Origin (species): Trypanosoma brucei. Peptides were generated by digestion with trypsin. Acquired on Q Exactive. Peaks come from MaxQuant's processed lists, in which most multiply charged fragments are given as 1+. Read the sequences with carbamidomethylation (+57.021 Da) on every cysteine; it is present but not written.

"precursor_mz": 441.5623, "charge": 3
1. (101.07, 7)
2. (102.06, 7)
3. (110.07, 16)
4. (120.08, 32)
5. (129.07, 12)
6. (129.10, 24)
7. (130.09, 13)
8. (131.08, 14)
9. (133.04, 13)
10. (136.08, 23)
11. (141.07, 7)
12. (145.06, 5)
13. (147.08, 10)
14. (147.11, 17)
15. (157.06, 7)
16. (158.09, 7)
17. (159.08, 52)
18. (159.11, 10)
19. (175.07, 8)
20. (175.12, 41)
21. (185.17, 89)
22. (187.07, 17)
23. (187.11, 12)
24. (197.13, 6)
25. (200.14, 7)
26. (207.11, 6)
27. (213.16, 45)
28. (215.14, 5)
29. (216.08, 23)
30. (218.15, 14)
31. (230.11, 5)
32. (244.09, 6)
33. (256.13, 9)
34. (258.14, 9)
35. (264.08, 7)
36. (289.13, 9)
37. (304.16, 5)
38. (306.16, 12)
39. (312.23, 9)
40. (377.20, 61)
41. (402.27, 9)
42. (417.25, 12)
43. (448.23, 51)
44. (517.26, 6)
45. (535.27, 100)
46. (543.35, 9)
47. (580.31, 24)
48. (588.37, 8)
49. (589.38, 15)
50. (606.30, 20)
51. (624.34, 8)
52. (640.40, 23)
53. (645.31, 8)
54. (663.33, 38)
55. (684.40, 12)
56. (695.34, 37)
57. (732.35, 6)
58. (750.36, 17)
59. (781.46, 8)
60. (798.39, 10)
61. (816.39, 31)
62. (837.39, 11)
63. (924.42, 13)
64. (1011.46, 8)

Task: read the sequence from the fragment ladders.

For precursor m/z 441.5623 and charge 3+: neutral mass 1321.665 Da.

y ladder as read from the C-terminus, with water plus a proton (19.018) as the base:
y1 175.12: +156.10 = R
y2 306.16: +131.04 = M
y3 377.20: +71.04 = A
y4 448.23: +71.03 = A
y5 535.27: +87.04 = S
y6 606.30: +71.03 = A
y7 663.33: +57.03 = G
y8 750.36: +87.03 = S
y9 837.39: +87.03 = S
y10 924.42: +87.03 = S
y11 1011.46: +87.04 = S
Last y -> MH+ (whole peptide): 311.21 = an open gap

b series | from N-terminus | start H+ (1.007):
b2 213.16: +212.15 = a gap that fits L/I + V (order open)
b3 312.23: +99.07 = V

That gives <gap 212.15>VSSSSGASAAMR; these steps do not settle the rest.

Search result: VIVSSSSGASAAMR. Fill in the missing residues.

212.15 = VI (calculated 212.152)
The whole peptide comes to 1321.666 Da, against 1321.665 measured.

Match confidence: 99%
Fragment matches: GA-CO internal = 101.07; GA internal = 129.07; AS-CO internal = 131.08; AS-H2O internal = 141.07; SG internal = 145.06; SS-CO internal = 147.08; SS-H2O internal = 157.06; y1-NH3 = 158.09; AS internal = 159.08; VS-CO internal = 159.11; SS internal = 175.07; y1 = 175.12; a2 = 185.17; VS internal = 187.11; b2 = 213.16; ASA internal = 230.11; y2-NH3 = 289.13; y2 = 306.16; b3 = 312.23; y3 = 377.20; y4 = 448.23; y5-H2O = 517.26; y5 = 535.27; y6 = 606.30; y7-H2O = 645.31; y7 = 663.33; y8-H2O = 732.35; y8 = 750.36; y9 = 837.39; y10 = 924.42; y11 = 1011.46